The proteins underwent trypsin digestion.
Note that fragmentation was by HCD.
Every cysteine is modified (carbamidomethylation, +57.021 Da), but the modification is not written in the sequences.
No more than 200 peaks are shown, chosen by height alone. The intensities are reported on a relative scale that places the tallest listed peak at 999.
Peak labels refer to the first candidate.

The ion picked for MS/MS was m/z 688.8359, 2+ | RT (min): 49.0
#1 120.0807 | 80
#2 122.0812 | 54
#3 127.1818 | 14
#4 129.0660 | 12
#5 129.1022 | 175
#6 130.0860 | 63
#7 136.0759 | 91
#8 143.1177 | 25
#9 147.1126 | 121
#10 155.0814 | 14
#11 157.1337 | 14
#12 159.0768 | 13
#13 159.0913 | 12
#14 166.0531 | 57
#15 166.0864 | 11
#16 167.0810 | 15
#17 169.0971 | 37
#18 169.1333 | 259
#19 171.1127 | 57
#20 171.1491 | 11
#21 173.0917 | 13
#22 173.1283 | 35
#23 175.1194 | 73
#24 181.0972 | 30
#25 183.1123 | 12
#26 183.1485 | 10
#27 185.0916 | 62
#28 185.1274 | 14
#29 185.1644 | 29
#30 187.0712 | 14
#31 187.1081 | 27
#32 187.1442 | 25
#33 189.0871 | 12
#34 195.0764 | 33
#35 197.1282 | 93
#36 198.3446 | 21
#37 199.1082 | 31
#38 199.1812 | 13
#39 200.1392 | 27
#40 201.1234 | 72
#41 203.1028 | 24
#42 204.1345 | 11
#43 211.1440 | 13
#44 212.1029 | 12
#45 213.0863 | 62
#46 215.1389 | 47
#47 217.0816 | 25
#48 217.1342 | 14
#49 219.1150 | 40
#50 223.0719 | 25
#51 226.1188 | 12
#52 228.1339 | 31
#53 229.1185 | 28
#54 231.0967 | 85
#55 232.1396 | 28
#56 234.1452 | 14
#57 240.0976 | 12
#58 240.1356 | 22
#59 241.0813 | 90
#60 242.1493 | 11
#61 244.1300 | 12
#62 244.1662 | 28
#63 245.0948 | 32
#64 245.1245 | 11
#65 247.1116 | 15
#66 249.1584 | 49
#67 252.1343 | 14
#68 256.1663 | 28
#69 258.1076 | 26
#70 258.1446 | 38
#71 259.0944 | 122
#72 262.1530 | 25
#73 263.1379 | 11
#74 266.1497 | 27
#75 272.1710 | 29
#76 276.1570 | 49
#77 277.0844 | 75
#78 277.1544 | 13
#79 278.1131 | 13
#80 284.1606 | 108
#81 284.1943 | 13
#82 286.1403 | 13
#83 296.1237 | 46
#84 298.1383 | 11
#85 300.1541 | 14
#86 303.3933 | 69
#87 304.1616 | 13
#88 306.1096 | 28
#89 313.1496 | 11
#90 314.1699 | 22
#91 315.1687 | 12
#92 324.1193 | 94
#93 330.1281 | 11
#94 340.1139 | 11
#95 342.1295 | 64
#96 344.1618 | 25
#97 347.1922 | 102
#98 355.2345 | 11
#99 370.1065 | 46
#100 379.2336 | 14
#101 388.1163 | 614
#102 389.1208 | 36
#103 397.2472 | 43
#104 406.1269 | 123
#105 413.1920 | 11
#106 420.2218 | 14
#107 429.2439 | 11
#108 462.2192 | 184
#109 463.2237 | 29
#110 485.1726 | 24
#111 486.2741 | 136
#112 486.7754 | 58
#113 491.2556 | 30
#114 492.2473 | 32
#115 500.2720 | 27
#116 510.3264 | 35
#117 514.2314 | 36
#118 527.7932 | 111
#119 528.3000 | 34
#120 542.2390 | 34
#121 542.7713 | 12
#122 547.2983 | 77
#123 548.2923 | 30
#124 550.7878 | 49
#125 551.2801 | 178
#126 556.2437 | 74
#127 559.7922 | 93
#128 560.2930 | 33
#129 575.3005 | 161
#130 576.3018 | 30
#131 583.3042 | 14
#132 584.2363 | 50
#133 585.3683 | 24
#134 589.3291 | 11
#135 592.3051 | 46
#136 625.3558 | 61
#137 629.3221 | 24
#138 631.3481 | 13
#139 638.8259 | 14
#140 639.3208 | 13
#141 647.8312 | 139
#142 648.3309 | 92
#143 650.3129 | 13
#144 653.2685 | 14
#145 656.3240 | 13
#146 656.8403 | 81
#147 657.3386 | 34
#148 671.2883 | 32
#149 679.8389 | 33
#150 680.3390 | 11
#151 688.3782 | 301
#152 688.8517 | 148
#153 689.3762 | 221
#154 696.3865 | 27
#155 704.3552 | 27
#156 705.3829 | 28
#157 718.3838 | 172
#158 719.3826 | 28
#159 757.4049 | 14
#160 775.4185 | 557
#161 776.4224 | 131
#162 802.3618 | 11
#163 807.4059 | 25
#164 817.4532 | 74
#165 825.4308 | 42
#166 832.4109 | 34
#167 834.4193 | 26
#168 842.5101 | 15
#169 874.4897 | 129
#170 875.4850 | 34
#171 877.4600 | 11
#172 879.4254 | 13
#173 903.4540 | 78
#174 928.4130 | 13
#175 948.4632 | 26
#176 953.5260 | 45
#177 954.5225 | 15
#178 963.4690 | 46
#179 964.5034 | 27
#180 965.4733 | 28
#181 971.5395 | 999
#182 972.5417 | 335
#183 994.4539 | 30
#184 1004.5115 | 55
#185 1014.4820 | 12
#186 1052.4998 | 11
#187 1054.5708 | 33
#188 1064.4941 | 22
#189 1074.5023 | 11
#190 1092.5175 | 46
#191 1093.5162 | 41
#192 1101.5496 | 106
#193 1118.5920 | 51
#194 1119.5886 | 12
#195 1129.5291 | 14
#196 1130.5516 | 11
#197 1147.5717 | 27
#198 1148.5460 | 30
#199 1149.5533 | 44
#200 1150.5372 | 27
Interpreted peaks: 147.1126 = y1 +K, 276.1570 = y2 +E, 347.1922 = y3 +A, 462.2192 = y4 +D, 575.3005 = y5 +I, 775.4185 = y7 +SL, 874.4897 = y8 +V, 971.5395 = y9 +P, 486.2741 = y9(2+), 559.7922 = y10(2+) +M(+15.99), 259.0944 = b2 +EE, 406.1269 = b3 +M(+15.99), 802.3618 = b7, 129.1022 = y1-H2O, 130.0860 = y1-NH3, 258.1446 = y2-H2O, 757.4049 = y7-H2O, 953.5260 = y9-H2O, 1054.5708 = y10-CH4SO, 1101.5496 = y10-NH3, 527.7932 = y10-CH4SO(2+), 550.7878 = y10-H2O(2+), 551.2801 = y10-NH3(2+), 241.0813 = b2-H2O, 342.1295 = b3-CH4SO, 388.1163 = b3-H2O, 485.1726 = b4-H2O, 584.2363 = b5-H2O, 231.0967 = a2, 159.0768 = int(DA-CO), 169.0971 = int(VS-H2O), 169.1333 = int(PV-CO), 173.1283 = int(SL-CO), 183.1123 = int(SL-H2O), 187.0712 = int(DA), 187.1081 = int(VS), 197.1282 = int(PV), 201.1234 = int(SL), 229.1185 = int(ID), 245.0948 = int(M(+15.99)P), 266.1497 = int(PVS-H2O), 277.0844 = int(EM(+15.99)), 284.1606 = int(PVS), 300.1541 = int(IDA), 344.1618 = int(M(+15.99)PV), 397.2472 = int(PVSL), 510.3264 = int(PVSLI), 625.3558 = int(PVSLID), 389.1208 = b3-H2O+i, 463.2237 = y4+i, 486.7754 = y9(2+)+i, 528.3000 = y10-CH4SO(2+)+i, 560.2930 = y10(2+)+i, 576.3018 = y5+i, 776.4224 = y7+i, 875.4850 = y8+i, 954.5225 = y9-H2O+i, 972.5417 = y9+i
Candidates, best first:
1) EEM(+15.99)PVSLIDAEK - confident
Modified residues: oxidation on M3
Precursor error: +2.3 ppm
Intensity explained: 57%
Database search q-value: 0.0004
Species: Stylophora pistillata
Precursor neutral mass: 1375.657 Da
Peptide ends: one end was not made by the enzyme